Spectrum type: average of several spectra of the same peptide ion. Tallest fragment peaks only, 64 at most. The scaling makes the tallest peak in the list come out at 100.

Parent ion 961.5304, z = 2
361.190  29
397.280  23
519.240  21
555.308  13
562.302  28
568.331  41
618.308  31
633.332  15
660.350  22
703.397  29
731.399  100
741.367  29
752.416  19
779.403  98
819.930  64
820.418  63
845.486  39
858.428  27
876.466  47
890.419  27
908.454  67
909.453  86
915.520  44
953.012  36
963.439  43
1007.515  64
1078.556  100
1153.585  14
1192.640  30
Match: AVILGGGYIAVEFASIWR
Confidence: 0.99
Runners-up: none in contention
Calculated mass: 1921.0462 Da | Explained intensity: 67% | Bonds covered: 10 of 17
Ions assigned: 361.19 -> y2, 779.40 -> y6, 908.45 -> y7, 1007.52 -> y8, 1078.56 -> y9, 819.93 -> y15^2+, 876.47 -> y16^2+, 397.28 -> b4, 568.33 -> b7, 731.40 -> b8, 915.52 -> b10, 890.42 -> y7-H2O, 703.40 -> a8, 953.01 -> p-NH3^2+, 820.42 -> y15^2+ isotope

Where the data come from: The material is from Zea mays. Fragmentation method: CID.